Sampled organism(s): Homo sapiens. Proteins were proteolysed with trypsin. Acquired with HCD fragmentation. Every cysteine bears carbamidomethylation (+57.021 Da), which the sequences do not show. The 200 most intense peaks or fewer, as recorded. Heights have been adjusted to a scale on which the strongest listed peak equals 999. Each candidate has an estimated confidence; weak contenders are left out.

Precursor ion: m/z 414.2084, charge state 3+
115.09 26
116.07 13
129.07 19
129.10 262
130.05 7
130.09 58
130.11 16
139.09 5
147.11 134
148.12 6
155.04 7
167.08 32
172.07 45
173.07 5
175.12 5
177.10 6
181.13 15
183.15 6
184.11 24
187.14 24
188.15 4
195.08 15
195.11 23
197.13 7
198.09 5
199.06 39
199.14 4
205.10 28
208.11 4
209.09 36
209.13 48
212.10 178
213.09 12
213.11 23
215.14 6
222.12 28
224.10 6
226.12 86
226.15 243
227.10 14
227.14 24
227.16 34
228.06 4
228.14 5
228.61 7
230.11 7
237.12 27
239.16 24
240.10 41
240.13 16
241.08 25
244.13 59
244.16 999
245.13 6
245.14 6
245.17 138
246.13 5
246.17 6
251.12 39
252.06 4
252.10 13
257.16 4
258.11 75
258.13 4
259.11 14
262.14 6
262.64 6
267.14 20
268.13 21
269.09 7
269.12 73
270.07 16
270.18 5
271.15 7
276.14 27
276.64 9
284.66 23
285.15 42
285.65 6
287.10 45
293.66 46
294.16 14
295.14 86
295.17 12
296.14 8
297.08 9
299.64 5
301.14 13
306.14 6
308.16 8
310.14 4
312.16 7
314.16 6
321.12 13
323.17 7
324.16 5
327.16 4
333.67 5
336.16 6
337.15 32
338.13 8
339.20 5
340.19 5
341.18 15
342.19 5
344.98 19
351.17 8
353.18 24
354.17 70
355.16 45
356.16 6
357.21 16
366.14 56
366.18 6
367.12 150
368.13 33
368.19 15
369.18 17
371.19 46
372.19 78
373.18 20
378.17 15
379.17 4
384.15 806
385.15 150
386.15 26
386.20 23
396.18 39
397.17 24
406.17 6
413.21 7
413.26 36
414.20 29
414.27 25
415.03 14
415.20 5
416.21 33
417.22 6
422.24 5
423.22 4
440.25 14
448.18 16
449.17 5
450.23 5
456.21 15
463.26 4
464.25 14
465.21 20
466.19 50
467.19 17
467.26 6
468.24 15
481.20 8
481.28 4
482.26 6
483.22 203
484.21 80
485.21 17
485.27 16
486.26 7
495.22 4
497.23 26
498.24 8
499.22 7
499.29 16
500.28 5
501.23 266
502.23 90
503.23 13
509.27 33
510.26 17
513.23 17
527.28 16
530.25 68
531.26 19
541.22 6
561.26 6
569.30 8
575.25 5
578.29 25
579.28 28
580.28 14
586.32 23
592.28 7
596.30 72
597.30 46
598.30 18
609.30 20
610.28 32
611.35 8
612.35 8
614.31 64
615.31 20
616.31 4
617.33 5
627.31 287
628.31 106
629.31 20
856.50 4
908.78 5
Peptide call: DKQELPNGDPK
Estimated confidence: firm, 99%
Not ruled out: none found
Formula: C52H85N15O20
Calculated mass: 1239.6095 Da
Precursor mass error: -5.0 ppm
Matched intensity: 71%
Fragment assignments: y1 at 147.11, y2 at 244.16, y4 at 416.21, y5 at 530.25, y6 at 627.31, y6^2 at 314.16, b2 at 244.13, b3 at 372.19, b4 at 501.23, b4^2 at 251.12, b5 at 614.31, y1-H2O at 129.10, y1-NH3 at 130.09, y2-H2O at 226.15, y2-NH3 at 227.14, y3-H2O at 341.18, y5-NH3 at 513.23, y6-H2O at 609.30, y6-NH3 at 610.28, b2-H2O at 226.12, b2-NH3 at 227.10, b3-H2O at 354.17, b3-NH3 at 355.16, b4-H2O at 483.22, b5-H2O at 596.30, a5 at 586.32, internal-NG at 172.07, internal-PN-CO at 184.11, internal-PN at 212.10, internal-DP at 213.09, internal-QE-CO at 230.11, internal-QE-H2O at 240.10, internal-KQ at 257.16, internal-QE at 258.11, internal-PNG at 269.12, internal-NGD at 287.10, internal-ELP at 340.19, internal-QEL-H2O at 353.18, internal-KQE-H2O at 368.19, internal-QEL at 371.19, internal-PNGD at 384.15, internal-KQE at 386.20, internal-QELP at 468.24, internal-PNGDP at 481.20, internal-KQEL at 499.29, y1-H2O iso1 at 130.11, y1 iso1 at 148.12, internal-NG iso1 at 173.07, internal-PN iso1 at 213.11, y2-H2O iso1 at 227.16, y2-NH3 iso1 at 228.14, b2 iso1 at 245.13, y2 iso1 at 245.17, y2 iso2 at 246.17, internal-QE iso1 at 259.11, y3-H2O iso1 at 342.19, b3-NH3 iso1 at 356.16, internal-PNGD iso1 at 385.15, internal-PNGD iso2 at 386.15, y4 iso1 at 417.22, b4 iso1 at 502.23, b4 iso2 at 503.23, y5 iso1 at 531.26, b5 iso1 at 615.31, b5 iso2 at 616.31, y6 iso1 at 628.31, y6 iso2 at 629.31